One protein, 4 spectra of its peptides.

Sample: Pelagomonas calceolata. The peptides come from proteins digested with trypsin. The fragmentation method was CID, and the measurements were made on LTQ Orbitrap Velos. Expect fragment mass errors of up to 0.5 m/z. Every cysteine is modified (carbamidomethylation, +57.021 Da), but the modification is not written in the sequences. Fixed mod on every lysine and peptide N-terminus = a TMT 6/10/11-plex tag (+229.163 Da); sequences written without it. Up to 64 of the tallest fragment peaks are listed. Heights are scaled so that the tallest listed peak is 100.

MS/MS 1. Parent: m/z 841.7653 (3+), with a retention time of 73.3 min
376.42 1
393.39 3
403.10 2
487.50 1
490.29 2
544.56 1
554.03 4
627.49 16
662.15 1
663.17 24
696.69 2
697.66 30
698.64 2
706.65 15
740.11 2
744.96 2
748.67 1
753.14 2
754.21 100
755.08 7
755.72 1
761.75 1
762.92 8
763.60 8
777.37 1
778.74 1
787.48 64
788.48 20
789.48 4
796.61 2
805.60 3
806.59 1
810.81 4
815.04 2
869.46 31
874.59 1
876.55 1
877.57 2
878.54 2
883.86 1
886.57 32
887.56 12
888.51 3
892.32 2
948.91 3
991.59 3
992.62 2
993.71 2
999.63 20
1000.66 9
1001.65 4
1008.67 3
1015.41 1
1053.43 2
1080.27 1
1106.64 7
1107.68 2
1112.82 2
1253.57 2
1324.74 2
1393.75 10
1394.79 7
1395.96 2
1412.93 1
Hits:
1. YPDGDTLDFASILVPTVDAER, probability 0.99
Labelled peaks:
393.39	b1
663.17	b10^2
697.66	b11-H2O^2
706.65	b11^2
754.21	b12-H2O^2
762.92	b12^2
787.48	y7
788.48	y7 M+1
878.54	b6
886.57	y8
887.56	y8 M+1
991.59	b7
992.62	b7 M+1
999.63	y9
1000.66	y9 M+1
1106.64	b8
1107.68	b8 M+1
1324.74	b10
1393.75	b11-H2O
1394.79	b11-H2O M+1

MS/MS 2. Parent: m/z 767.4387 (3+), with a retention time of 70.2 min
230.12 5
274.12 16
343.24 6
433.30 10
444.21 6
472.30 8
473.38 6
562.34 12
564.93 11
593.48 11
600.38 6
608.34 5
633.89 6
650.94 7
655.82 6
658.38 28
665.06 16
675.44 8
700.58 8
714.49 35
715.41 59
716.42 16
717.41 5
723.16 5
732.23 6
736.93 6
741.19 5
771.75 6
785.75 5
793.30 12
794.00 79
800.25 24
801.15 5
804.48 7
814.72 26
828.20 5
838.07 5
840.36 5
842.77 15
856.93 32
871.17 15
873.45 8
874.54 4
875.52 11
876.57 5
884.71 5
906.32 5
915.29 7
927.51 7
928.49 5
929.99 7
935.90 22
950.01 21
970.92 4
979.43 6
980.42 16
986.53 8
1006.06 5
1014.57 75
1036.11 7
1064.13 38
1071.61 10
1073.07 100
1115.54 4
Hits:
1. IEQDIKEINGIWEVR, probability 0.99
Labelled peaks:
274.12	y2
343.24	b1
444.21	a2
472.30	b2
593.48	b6^2
600.38	b3
658.38	b7^2
714.49	b8^2
715.41	b4
716.42	b4 M+1
736.93	y10^2
771.75	b9^2
793.30	y11^2
800.25	b10^2
856.93	b11^2
873.45	y7
874.54	y7 M+1
915.29	y13^2
950.01	b12^2
986.53	y8
1115.54	y9

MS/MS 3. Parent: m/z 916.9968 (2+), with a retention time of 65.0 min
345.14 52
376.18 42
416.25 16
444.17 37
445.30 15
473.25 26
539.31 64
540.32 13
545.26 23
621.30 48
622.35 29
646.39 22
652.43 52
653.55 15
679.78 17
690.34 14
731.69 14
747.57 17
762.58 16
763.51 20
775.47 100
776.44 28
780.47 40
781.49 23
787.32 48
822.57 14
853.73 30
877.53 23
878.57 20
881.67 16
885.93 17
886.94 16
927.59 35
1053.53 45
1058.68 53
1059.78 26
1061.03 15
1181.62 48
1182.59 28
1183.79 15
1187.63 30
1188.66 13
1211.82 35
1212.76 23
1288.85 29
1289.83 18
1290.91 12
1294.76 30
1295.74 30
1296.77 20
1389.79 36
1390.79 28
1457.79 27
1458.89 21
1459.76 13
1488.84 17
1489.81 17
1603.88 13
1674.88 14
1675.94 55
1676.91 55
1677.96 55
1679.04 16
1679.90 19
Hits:
1. DVTTEMFQLYK, probability 0.99
Labelled peaks:
345.14	b1
376.18	y1
416.25	a2
444.17	b2
445.30	b2 M+1
539.31	y2
540.32	y2 M+1
545.26	b3
646.39	b4
652.43	y3
653.55	y3 M+1
762.58	y4-H2O
763.51	y4-NH3
775.47	b5
776.44	b5 M+1
780.47	y4
781.49	y4 M+1
927.59	y5
1053.53	b7
1058.68	y6
1059.78	y6 M+1
1181.62	b8
1182.59	b8 M+1
1187.63	y7
1188.66	y7 M+1
1294.76	b9
1295.74	b9 M+1
1389.79	y9
1390.79	y9 M+1
1457.79	b10
1458.89	b10 M+1
1488.84	y10
1489.81	y10 M+1

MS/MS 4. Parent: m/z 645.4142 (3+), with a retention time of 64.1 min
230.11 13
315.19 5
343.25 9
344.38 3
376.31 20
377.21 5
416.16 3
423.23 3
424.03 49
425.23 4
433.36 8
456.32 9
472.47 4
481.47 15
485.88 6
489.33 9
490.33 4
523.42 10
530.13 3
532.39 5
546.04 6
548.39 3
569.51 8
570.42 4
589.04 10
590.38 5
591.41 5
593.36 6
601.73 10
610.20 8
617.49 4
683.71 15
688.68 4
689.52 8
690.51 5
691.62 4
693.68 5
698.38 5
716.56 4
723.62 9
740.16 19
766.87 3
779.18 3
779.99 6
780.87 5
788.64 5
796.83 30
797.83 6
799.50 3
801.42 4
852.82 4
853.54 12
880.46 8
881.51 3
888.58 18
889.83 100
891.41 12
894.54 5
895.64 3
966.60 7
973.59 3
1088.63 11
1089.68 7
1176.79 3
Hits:
1. IILFQEDKLK, probability 0.99
Labelled peaks:
315.19	a1
343.25	b1
376.31	y1
377.21	y1 M+1
424.03	y3^2
456.32	b2
481.47	y4^2
489.33	y2
546.04	y5^2
569.51	b3
683.71	y7^2
716.56	b4
723.62	b8^2
740.16	y8^2
779.99	b9^2
796.83	y9^2
973.59	b6
1088.63	b7
1089.68	b7 M+1

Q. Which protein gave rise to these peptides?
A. Uncharacterized protein (PECAL_4P26480, A0A8J2SYB8).